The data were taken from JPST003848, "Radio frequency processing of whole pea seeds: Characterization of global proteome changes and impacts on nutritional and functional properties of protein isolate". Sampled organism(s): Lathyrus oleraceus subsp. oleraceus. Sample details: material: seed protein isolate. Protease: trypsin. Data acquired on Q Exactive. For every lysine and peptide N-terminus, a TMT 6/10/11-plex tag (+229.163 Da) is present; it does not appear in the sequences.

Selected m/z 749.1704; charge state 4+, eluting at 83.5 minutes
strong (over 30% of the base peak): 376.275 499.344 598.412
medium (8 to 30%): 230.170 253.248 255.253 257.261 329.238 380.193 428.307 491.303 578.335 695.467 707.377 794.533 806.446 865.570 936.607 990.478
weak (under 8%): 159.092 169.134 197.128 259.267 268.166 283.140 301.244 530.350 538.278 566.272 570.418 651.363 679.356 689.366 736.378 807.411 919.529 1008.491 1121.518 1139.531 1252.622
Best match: VVAVPVAAPPGQWIGAGGSMIVESDK, 0.99
Modified residues: only the fixed ones
Chemical formula: C130[13C]8H223N31[15N]2O38S
Theoretical neutral mass: 2992.6462 Da
Bond coverage: 14 of 25
Protein's organism: Pisum sativum
Precursor neutral mass: 2992.652 Da
Stretches of unproven order: P9-M20
Identified fragments: y1 376.275; y2 491.303; y3 578.335; y4 707.377; y5 806.446; y6 919.529; b1 329.238; b2 428.307; b3 499.344; b4 598.412; b5 695.467; b6 794.533; b7 865.570; b8 936.607; y4-H2O 689.366; a1 301.244; a4 570.418; internal VP-CO 169.134; internal VP 197.128; internal AVP 268.166; internal PGQ 283.140; internal PPGQ 380.193; internal PPGQW 566.272; internal PPGQWI 679.356; Imm-W 159.092; cleaved tag 230.170